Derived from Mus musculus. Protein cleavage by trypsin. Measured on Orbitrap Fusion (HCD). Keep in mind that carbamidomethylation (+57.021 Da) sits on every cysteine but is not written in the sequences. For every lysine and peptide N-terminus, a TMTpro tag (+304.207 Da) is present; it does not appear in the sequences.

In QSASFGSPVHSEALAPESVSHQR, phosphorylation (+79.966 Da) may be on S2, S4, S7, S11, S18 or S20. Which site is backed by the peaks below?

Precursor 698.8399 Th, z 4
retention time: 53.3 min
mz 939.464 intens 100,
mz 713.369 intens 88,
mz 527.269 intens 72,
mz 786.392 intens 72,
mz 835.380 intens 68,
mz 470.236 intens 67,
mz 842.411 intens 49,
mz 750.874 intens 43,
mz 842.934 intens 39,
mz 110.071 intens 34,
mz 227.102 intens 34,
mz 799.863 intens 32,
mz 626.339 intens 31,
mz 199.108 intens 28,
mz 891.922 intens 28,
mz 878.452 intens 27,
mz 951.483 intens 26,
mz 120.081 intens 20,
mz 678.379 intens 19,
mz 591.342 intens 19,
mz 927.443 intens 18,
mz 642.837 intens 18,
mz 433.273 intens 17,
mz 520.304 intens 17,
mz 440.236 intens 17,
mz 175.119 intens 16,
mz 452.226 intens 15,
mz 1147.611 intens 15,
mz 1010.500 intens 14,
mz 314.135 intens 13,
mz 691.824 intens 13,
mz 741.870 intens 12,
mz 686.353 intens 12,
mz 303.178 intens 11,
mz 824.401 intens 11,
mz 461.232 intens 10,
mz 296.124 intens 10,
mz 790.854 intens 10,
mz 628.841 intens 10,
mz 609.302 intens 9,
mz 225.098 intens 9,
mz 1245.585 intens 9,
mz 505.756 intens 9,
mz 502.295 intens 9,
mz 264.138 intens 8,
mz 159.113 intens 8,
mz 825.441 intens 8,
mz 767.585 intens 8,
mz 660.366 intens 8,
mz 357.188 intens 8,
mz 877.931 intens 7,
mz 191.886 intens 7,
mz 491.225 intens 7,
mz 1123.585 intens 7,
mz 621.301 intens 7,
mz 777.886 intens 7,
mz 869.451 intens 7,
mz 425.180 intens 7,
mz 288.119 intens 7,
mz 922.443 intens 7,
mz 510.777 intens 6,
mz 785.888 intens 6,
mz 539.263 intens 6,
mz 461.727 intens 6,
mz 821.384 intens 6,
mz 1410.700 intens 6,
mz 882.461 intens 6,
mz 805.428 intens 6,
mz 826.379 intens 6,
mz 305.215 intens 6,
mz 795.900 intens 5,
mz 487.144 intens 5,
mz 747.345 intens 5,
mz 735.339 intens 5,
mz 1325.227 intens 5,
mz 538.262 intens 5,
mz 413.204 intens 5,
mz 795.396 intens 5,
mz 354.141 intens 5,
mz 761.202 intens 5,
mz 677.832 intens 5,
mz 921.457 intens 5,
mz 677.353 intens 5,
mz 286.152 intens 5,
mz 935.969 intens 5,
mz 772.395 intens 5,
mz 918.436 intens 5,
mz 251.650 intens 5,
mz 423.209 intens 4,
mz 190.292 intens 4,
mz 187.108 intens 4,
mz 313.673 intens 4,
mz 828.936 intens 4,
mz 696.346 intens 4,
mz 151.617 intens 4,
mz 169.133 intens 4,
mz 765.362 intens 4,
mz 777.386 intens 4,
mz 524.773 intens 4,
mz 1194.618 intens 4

site: S7 | peptide: QSASFGS(ph)PVHSEALAPESVSHQR. On the basis of b4 at 678.379, b5 at 825.441 and b6 at 882.461, the site that fits is S7, not S4. A fit to b10^2+ at 691.824 and y13 at 1410.700 is obtained with S7 and not with S11. The modification must be on S7, not on S2, to fit b2 at 520.304, b3 at 591.342 and b4 at 678.379.

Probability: 0.99
What each peak is: y8 939.464, y6 713.369, y4 527.269, b13-H3PO4^2+ 786.392, b13^2+ 835.380, y8^2+ 470.236, y7 842.411, b12-H3PO4^2+ 750.874, b14-H3PO4^2+ 842.934, H immonium 110.071, PE internal 227.102, b12^2+ 799.863, y5 626.339, PE-CO internal 199.108, b14^2+ 891.922, b15-H3PO4^2+ 878.452, b7-H3PO4 951.483, F immonium 120.081, b4 678.379, b3 591.342, b15^2+ 927.443, b10-H3PO4^2+ 642.837, b1 433.273, b2 520.304, y3 440.236, y1 175.119, VSHQ internal 452.226, b9-H3PO4 1147.611, y9 1010.500, PES internal 314.135, b10^2+ 691.824, b11-H3PO4^2+ 686.353, y2 303.178, y7-H2O 824.401, y8-H2O^2+ 461.232, PES-H2O internal 296.124, b12-H2O^2+ 790.854, HS internal 225.098, b9 1245.585, y9^2+ 505.756, b2-H2O 502.295, y4^2+ 264.138, SV-CO internal 159.113, b5 825.441, b4-H2O 660.366, y6^2+ 357.188, y10 1123.585, PVHSEA internal 621.301, HSEA internal 425.180, SEA internal 288.119, y8-NH3 922.443, y8-NH3^2+ 461.727, y13 1410.700, b6 882.461, b13-H2O^2+ 826.379, whole tag 305.215, b11^2+ 735.339, PESV internal 413.204, HSE internal 354.141, y8-H2O 921.457, y2-NH3 286.152, b15-H2O^2+ 918.436, y3-NH3 423.209, SV internal 187.108, y5^2+ 313.673, y6-NH3 696.346, y11 1194.618